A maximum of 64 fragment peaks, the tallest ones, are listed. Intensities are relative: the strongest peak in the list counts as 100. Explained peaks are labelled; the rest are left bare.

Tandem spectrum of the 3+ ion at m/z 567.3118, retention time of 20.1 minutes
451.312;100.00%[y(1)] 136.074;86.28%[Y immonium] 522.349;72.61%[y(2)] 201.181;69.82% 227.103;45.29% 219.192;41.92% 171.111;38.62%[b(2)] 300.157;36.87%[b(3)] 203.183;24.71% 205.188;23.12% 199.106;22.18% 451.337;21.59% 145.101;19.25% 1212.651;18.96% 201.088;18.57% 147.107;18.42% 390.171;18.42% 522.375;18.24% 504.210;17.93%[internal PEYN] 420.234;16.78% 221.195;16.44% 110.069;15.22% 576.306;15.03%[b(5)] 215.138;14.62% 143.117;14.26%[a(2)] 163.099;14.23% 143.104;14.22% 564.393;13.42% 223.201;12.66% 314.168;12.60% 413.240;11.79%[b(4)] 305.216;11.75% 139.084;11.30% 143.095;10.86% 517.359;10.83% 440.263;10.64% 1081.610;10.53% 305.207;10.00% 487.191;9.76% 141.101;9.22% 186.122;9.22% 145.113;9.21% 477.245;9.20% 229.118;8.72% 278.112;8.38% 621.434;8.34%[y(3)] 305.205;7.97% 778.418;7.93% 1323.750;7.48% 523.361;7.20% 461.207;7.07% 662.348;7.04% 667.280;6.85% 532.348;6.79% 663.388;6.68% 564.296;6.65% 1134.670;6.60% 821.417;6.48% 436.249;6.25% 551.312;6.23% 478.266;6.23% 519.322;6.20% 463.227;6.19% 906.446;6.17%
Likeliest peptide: VAELYPEYNVAK(+304.21) (confidence 99%)
Molecular formula: C72[13C]7H122N17[15N]O23
Precursor error: +0.0 ppm
Share of listed intensity explained: 35%
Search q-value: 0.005
Order taken from the database: V1-A2, P6-N9

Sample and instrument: Source organism: Arachis hypogaea. Sample details: run type: fraction series; material: shell; extract: high-pH reversed-phase peptide fraction; itraq channels: mixed treatment conditions. The sample was digested using trypsin. The instrument used was TripleTOF 5600.